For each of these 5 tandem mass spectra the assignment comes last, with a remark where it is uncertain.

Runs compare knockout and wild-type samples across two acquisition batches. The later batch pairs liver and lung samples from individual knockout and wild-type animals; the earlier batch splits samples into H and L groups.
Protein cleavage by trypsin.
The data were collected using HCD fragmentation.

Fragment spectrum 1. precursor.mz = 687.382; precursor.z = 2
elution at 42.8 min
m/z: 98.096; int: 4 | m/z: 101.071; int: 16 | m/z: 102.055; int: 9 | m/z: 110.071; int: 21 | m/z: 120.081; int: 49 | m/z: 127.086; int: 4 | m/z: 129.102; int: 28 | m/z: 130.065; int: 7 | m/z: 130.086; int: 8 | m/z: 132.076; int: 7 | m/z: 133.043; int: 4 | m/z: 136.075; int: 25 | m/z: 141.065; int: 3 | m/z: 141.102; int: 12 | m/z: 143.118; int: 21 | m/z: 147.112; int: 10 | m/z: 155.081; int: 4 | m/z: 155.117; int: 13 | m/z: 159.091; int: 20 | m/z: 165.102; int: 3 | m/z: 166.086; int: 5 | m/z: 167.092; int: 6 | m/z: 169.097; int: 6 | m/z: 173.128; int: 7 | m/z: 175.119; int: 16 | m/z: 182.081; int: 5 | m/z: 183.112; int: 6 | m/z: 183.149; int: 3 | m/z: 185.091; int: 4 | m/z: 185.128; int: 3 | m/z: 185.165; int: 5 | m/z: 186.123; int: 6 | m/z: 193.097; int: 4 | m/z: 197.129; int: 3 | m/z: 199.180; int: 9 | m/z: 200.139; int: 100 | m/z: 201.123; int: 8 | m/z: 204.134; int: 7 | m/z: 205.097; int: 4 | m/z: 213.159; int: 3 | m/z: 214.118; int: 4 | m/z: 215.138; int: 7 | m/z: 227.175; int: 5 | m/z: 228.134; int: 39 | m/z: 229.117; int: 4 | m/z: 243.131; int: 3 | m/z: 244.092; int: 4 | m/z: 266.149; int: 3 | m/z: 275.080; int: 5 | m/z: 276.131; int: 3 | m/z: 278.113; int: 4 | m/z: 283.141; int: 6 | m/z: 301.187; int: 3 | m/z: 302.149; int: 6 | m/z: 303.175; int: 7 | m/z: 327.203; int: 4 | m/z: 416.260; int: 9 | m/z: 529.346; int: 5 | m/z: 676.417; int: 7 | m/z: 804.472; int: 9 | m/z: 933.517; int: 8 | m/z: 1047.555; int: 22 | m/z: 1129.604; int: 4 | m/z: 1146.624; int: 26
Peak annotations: [(175.12, "y1"), (303.18, "y2"), (416.26, "y3"), (529.35, "y4"), (676.42, "y5"), (804.47, "y6"), (933.52, "y7"), (1047.56, "y8"), (1146.62, "y9"), (228.13, "b2"), (327.20, "b3"), (1129.60, "y9-NH3"), (200.14, "a2"), (185.17, "int. IV-CO"), (186.12, "int. VN-CO"), (199.18, "int. LL-CO"), (213.16, "int. IV"), (214.12, "int. VN"), (227.18, "int. LL"), (244.09, "int. NE"), (276.13, "int. QF"), (101.07, "imm. Q"), (102.06, "imm. E"), (120.08, "imm. F")]
Top candidate: [+57.0215]-GIVNEQFLLQR, probability 65%

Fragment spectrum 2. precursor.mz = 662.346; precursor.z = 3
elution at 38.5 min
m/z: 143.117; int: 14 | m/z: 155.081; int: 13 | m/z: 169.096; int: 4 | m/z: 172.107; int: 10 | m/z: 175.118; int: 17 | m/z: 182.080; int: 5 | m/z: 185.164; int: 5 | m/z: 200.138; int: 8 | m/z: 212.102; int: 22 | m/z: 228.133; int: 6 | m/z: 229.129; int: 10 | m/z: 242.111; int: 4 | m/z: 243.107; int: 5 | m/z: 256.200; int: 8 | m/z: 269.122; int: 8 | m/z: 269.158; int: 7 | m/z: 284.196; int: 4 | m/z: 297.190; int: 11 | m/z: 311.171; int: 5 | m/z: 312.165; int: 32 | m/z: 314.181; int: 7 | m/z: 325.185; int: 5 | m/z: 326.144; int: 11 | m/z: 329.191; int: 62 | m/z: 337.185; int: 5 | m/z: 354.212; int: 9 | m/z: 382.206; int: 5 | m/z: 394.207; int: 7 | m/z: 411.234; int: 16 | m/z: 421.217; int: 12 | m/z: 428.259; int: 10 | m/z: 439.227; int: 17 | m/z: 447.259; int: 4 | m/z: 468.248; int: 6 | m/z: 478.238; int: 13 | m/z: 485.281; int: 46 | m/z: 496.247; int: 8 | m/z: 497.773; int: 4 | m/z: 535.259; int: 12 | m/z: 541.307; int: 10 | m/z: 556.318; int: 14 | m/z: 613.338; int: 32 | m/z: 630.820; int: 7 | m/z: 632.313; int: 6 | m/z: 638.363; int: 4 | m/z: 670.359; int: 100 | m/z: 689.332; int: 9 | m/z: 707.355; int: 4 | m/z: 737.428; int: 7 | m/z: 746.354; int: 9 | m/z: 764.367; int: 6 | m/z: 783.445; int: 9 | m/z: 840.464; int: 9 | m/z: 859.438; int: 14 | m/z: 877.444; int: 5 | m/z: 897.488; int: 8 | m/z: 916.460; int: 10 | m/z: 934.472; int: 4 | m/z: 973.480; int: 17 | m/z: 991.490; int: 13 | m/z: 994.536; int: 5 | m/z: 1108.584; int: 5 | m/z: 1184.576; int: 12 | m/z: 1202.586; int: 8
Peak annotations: [(175.12, "y1"), (329.19, "y3"), (428.26, "y4"), (485.28, "y5"), (556.32, "y6"), (613.34, "y7"), (670.36, "y8"), (783.45, "y9"), (840.46, "y10"), (897.49, "y11"), (994.54, "y12"), (497.77, "y12²⁺"), (1108.58, "y14"), (212.10, "b3"), (269.12, "b4"), (326.14, "b5"), (439.23, "b6"), (496.25, "b7"), (764.37, "b11"), (877.44, "b12"), (934.47, "b13"), (991.49, "b14"), (1202.59, "b17"), (312.17, "y3-NH3"), (411.23, "y4-NH3"), (468.25, "y5-NH3"), (421.22, "b6-H2O"), (478.24, "b7-H2O"), (535.26, "b8-H2O"), (632.31, "b9-H2O"), (689.33, "b10-H2O"), (746.35, "b11-H2O"), (859.44, "b12-H2O"), (916.46, "b13-H2O"), (973.48, "b14-H2O"), (1184.58, "b17-H2O"), (155.08, "int. GP"), (228.13, "int. GGL"), (243.11, "int. GGAG"), (311.17, "int. GVPG"), (325.19, "int. PGGL"), (382.21, "int. PGGLG")]
Top candidate: GGPGGLGGPGGLGGPGGLGGAGVPGR, probability 99%
Explained intensity: 80%
Backbone bonds with an ion: 19 of 25
Specificity: one end was not made by the enzyme
Order not shown by the fragments: G1-P3, G8-G11, P24-G25

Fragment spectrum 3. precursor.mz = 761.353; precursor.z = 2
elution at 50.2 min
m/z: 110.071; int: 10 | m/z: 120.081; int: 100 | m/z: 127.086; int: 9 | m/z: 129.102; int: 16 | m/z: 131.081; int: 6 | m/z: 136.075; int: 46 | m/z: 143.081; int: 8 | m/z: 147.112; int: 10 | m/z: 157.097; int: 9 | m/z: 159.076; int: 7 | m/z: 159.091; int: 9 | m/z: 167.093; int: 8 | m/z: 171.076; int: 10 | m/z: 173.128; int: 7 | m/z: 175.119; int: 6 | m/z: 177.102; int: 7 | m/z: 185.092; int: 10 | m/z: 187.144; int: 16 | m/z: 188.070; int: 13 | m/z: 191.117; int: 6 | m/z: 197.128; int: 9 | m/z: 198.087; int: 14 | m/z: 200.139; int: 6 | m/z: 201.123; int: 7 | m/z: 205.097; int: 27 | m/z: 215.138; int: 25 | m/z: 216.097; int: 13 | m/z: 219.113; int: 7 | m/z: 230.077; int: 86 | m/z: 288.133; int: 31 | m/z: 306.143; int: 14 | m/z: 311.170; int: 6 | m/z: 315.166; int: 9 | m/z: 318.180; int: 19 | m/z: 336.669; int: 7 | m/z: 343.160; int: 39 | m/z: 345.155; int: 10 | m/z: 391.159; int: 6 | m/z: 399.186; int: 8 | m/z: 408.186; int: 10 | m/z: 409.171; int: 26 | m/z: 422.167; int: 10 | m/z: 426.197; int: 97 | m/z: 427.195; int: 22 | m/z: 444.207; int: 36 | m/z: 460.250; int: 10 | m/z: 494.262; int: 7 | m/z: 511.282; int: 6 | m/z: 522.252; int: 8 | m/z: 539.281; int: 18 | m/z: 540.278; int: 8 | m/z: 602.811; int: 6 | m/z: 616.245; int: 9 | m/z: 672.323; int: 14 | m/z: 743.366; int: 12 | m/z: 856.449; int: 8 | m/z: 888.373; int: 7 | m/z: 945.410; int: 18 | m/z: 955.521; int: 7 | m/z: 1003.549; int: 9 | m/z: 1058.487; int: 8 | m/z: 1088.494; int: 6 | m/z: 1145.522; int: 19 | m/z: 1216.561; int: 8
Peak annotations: [(147.11, "y1"), (422.17, "y3"), (616.25, "y4"), (945.41, "y7"), (1058.49, "y8"), (1145.52, "y9"), (1216.56, "y10"), (159.08, "b2"), (306.14, "b3"), (129.10, "y1-H2O"), (288.13, "b3-H2O"), (131.08, "a2"), (110.07, "imm. H"), (120.08, "imm. F")]
Top candidate: GTFASLSELH[+57.0215]C[+57.0215]DK, probability 65%; GTFASLSE[+57.0215]LHC[+57.0215]DK, probability 10%

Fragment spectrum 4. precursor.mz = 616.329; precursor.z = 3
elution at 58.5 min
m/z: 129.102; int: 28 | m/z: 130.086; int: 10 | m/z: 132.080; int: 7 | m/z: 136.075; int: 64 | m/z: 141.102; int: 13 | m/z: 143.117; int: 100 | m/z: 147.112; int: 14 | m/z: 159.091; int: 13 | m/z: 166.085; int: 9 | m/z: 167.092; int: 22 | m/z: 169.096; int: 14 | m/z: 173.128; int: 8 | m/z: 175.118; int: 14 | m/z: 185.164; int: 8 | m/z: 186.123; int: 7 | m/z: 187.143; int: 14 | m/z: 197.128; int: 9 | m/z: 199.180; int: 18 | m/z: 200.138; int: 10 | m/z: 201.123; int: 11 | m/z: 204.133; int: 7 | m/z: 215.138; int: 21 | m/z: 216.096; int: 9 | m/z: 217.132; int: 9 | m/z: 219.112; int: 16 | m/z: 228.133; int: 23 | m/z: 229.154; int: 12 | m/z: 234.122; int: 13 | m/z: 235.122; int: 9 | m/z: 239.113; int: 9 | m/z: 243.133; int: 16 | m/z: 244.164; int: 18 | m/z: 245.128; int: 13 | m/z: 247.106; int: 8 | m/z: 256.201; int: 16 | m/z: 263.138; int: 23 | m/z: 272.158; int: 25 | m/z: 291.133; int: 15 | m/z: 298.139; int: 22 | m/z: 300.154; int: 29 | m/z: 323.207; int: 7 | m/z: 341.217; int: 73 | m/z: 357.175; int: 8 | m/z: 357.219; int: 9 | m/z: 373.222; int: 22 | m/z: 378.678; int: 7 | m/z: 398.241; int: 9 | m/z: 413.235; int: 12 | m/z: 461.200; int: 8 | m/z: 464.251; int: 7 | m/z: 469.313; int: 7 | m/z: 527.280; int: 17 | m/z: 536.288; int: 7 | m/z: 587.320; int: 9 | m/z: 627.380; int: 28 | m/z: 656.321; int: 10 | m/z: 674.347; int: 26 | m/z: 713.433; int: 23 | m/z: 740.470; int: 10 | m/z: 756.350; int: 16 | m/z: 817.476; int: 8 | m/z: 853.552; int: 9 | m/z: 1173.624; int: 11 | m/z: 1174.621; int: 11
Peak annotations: [(147.11, "y1"), (244.16, "y2"), (341.22, "y3"), (469.31, "y4"), (713.43, "y6"), (357.22, "y6²⁺"), (1173.62, "y10"), (587.32, "y10²⁺"), (300.15, "b2"), (413.24, "b3"), (527.28, "b4"), (674.35, "b5"), (129.10, "y1-H2O"), (130.09, "y1-NH3"), (323.21, "y3-H2O"), (143.12, "a1"), (272.16, "a2"), (141.10, "int. PA-CO"), (169.10, "int. PA"), (200.14, "int. IN-CO"), (215.14, "int. EI-CO"), (217.13, "int. FP-CO"), (228.13, "int. IN"), (243.13, "int. EI"), (245.13, "int. FP"), (298.14, "int. PAE"), (357.18, "int. EIN"), (373.22, "int. PFK"), (461.20, "int. PAEY"), (536.29, "int. YPFK"), (136.08, "imm. Y"), (1174.62, "y10 13C")]
Top candidate: [+57.0215]-IEINFPAEYPFKPPK, probability 70%

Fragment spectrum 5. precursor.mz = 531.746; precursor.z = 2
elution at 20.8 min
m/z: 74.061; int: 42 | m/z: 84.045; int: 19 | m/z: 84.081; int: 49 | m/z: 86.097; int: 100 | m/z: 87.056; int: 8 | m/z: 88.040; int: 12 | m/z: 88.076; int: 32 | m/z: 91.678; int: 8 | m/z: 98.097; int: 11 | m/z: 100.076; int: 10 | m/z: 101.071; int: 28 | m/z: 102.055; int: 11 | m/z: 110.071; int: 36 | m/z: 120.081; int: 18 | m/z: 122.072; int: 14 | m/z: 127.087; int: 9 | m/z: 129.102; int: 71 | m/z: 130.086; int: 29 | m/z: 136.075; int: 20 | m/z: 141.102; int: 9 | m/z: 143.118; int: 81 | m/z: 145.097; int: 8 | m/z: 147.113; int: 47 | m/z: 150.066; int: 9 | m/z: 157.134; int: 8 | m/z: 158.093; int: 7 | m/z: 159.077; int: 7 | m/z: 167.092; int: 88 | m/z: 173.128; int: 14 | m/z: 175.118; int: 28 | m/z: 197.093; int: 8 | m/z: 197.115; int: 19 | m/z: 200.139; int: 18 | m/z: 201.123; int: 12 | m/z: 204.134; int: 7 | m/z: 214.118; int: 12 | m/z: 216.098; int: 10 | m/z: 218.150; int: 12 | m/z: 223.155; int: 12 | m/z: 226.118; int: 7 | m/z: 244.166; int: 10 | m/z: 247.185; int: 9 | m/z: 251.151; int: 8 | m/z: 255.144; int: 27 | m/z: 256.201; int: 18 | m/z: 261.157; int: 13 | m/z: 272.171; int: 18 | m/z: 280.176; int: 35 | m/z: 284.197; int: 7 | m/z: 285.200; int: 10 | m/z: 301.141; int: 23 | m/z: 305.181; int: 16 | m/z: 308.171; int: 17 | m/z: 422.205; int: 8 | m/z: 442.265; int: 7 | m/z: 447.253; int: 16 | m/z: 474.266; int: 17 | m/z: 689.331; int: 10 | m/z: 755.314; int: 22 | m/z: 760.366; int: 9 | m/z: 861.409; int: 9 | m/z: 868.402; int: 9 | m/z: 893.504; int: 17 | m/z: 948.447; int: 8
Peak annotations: [(147.11, "y1"), (218.15, "y2"), (305.18, "y3"), (755.31, "y7"), (868.40, "y8"), (308.17, "b2"), (129.10, "y1-H2O"), (130.09, "y1-NH3"), (200.14, "y2-H2O"), (201.12, "y2-NH3"), (167.09, "a1"), (280.18, "a2"), (84.08, "imm. K-NH3"), (86.10, "imm. L/I"), (88.04, "imm. D"), (110.07, "imm. H"), (136.08, "imm. Y")]
Top candidate: [+57.0215]-HIGYDDSAK, probability 55%; H[+57.0215]IGYDDSAK, probability 5%